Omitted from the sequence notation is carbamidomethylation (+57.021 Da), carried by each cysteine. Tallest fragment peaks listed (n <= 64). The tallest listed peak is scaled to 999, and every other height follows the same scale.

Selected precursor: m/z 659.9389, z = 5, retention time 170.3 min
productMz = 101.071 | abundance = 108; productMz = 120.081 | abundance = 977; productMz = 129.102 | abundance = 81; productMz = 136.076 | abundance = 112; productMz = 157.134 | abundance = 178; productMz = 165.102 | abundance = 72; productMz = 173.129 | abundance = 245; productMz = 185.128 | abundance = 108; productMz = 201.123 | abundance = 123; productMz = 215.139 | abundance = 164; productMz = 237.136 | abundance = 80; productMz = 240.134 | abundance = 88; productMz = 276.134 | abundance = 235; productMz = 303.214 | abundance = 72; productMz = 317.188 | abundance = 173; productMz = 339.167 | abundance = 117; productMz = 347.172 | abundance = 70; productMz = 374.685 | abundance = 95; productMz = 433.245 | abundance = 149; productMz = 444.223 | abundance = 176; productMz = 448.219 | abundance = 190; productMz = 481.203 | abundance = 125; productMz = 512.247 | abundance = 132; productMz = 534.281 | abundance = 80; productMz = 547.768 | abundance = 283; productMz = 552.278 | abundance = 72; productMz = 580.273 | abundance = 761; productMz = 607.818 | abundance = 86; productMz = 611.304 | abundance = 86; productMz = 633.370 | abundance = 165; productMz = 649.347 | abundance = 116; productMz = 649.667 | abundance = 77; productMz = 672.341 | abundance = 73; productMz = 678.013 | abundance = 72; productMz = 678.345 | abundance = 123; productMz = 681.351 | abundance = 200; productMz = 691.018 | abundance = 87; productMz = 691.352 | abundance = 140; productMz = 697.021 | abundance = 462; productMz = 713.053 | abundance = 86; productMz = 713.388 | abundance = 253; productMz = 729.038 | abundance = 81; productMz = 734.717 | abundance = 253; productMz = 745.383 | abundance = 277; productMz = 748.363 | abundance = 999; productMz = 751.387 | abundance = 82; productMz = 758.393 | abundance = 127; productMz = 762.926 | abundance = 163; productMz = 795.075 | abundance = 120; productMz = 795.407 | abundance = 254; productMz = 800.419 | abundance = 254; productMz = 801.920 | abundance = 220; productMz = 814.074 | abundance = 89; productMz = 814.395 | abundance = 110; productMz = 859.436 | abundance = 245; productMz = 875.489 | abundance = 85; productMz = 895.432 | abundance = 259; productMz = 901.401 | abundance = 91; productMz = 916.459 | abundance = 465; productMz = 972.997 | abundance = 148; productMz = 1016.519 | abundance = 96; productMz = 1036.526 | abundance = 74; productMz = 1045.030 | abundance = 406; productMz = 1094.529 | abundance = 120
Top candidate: HVEDVPAFQALGSLNDLQFFRYN[+0.9840]SKDRK - secure
Theoretical neutral mass: 3294.6422 Da | Mass error: +4.8 ppm | Share of listed intensity explained: 78% | Backbone bonds with an ion: 20 of 27 | Protein match: Zinc-alpha-2-glycoprotein (AZGP1, P25311) | Protein positions: 40-67 | Organism: Homo sapiens
Marked peaks: immonium Q at 101.071, immonium F at 120.081, y1-H2O at 129.102, immonium Y at 136.076, int(AL-CO) at 157.134, int(SL-CO) at 173.129, int(AL) at 185.128, int(SL) at 201.123, b2 at 237.136, int(FQ) at 276.134, y2 at 303.214, y5²⁺ at 317.188, b6²⁺ at 339.167, int(AFQ) at 347.172, b7²⁺ at 374.685, int(PAFQ) at 444.223, b8²⁺ at 448.219, b4 at 481.203, b9²⁺ at 512.247, y8²⁺ at 534.281, b10²⁺ at 547.768, a5 at 552.278, b5 at 580.273, y9²⁺ at 607.818, y14³⁺ at 611.304, y5 at 633.370, y10-H2O²⁺ at 672.341, y16³⁺ at 678.013, y16³⁺+i at 678.345, y10²⁺ at 681.351, y17³⁺ at 697.021, y18³⁺ at 734.717, y11²⁺ at 745.383, b7 at 748.363, y19³⁺ at 758.393, y12²⁺ at 801.920, y13²⁺ at 859.436, b8 at 895.432, y14²⁺ at 916.459, y15²⁺ at 972.997, y16²⁺ at 1016.519, y17²⁺ at 1045.030, b10 at 1094.529

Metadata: Organism of origin: Homo sapiens. FFPE tissue protein extraction, FASP digestion, super-SILAC spike-in, SAX fractionation into 6 fractions, LC-MS/MS on Q Exactive. Conditions of this sample: material: FFPE prostate tissue; extract: whole cell protein extract; method: super-SILAC spike-in, SAX fractionation, Q Exactive. Digestion: trypsin. Fragmentation by HCD.